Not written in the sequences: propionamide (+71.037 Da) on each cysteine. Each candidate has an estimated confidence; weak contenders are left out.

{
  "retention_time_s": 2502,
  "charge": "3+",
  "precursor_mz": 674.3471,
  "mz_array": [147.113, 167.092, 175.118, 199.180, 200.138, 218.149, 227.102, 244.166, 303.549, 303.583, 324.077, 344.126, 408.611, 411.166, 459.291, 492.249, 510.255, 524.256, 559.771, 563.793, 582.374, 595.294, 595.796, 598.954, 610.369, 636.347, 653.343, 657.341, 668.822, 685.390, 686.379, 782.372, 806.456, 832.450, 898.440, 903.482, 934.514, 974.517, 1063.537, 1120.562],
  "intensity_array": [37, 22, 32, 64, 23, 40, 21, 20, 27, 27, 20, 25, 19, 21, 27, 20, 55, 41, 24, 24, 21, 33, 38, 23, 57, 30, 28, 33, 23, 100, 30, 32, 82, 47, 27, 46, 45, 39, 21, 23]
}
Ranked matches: {"LIDHM(ox)VQGHAAFPELQAK": "90%"}
PTMs: oxidation on M5
Chemical formula: C90H141N25O26S
Calculated mass: 2020.0200 Da
Precursor error: -0.3 ppm
Intensity explained: 44%
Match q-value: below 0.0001
Protein: FGGY carbohydrate kinase domain-containing protein (FGGY, A0AAA9TQQ4)
Residues: 336-353
Protein's organism: Bos taurus
Residues whose order the peaks leave open: D3-H9, P13-E14, L15-Q16
Fragment assignments: {"685.390": "y6", "199.180": "a2", "832.450": "y7", "903.482": "y8", "524.256": "b9++", "218.149": "y2", "974.517": "y9", "595.796": "b11++ M+1", "147.113": "y1", "595.294": "b11++", "459.291": "y4", "559.771": "b10++", "668.822": "b12++", "598.954": "y16+++", "200.138": "y2-H2O"}

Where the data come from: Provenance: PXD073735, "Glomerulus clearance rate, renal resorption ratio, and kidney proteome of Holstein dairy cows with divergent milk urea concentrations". The material is from Bos taurus. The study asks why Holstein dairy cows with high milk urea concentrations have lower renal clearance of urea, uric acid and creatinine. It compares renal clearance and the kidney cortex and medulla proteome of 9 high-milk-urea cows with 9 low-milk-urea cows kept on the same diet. The peptides come from proteins digested with trypsin. The instrument in this experiment was Q Exactive HF.